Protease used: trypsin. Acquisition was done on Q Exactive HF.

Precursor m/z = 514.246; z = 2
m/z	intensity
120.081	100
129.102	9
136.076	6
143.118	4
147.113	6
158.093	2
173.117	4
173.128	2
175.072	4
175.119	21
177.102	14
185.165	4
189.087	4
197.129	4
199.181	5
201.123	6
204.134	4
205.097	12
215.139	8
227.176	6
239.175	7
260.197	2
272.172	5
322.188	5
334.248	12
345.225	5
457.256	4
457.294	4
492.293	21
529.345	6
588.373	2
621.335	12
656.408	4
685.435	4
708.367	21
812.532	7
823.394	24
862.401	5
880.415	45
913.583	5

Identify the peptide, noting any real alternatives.
FGN(deam)SEGLFR, probability 0.99

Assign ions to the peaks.
mz,ion
120.081,imm. F
158.093,y1-NH3
175.119,y1
177.102,a2
205.097,b2
322.188,y2
492.293,y4
621.335,y5
708.367,y6
823.394,y7
862.401,y8-H2O
880.415,y8